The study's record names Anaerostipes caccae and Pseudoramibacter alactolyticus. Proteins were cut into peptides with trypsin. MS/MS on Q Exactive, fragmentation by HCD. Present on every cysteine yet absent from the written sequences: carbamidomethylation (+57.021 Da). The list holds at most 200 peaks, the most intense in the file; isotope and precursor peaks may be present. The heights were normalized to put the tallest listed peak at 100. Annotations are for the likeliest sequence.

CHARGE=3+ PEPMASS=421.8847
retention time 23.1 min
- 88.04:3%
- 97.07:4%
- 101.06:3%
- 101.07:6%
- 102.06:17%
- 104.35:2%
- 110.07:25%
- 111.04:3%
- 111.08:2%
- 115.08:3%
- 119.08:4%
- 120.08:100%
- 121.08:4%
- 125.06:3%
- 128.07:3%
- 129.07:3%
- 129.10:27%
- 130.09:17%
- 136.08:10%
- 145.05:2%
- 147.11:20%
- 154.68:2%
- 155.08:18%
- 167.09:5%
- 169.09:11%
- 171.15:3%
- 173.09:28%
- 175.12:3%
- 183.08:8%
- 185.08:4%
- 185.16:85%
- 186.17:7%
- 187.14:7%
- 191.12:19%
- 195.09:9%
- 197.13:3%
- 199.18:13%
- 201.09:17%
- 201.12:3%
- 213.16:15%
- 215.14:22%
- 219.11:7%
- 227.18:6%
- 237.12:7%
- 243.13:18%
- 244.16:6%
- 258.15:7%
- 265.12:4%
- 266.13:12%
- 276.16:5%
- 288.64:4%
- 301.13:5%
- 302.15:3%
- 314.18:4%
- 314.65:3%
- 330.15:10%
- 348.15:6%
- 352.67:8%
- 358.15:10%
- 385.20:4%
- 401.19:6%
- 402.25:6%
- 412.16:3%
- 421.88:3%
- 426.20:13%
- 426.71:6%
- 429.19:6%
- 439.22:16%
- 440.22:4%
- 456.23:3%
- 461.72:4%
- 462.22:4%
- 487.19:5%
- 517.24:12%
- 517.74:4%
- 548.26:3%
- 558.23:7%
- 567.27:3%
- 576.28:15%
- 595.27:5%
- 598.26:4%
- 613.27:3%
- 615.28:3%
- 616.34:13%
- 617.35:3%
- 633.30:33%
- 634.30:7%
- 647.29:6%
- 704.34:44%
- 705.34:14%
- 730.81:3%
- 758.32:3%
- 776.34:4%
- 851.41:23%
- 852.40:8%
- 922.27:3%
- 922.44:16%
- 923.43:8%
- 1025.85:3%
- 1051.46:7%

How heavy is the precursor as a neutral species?
The neutral mass is 1262.632 Da, from (m/z − 1.00728) × 3.

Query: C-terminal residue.
It is lysine (K).

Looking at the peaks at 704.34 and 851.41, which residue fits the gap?
The difference is 147.07, which corresponds to phenylalanine (F), residue mass 147.07.

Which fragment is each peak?
int(AG-CO) at 101.07 | immonium E at 102.06 | immonium H at 110.07 | immonium F at 120.08 | immonium F M+1 at 121.08 | int(AG) at 129.07 | y1-H2O at 129.10 | y1-NH3 at 130.09 | immonium Y at 136.08 | y1 at 147.11 | int(GH-CO) at 167.09 | int(EA-CO) at 173.09 | int(EA-H2O) at 183.08 | a2 at 185.16 | a2 M+1 at 186.17 | int(AF-CO) at 191.12 | int(GH) at 195.09 | int(EA) at 201.09 | b2 at 213.16 | int(IE-CO) at 215.14 | int(AF) at 219.11 | int(IE) at 243.13 | y2-H2O at 258.15 | int(AGH) at 266.13 | y2 at 276.16 | y4²⁺ at 288.64 | int(HY) at 301.13 | int(EAF-H2O) at 330.15 | int(EAF) at 348.15 | y6²⁺ at 352.67 | int(GHY) at 358.15 | precursor³⁺ at 421.88 | y7²⁺ at 426.20 | int(AGHY) at 429.19 | y3 at 439.22 | y8²⁺ at 461.72 | y8²⁺ M+1 at 462.22 | int(GHYE) at 487.19 | y9-H2O²⁺ at 517.24 | y9-H2O²⁺ M+1 at 517.74 | y4 at 576.28 | y5 at 633.30 | y6 at 704.34 | y6 M+1 at 705.34 | y7 at 851.41 | y8 at 922.44

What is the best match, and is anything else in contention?
VIEAFAGHYEK
Match probability: 99%
Other contenders: none found

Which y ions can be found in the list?
y1, y2, y3, y4, y5, y6, y7 and y8.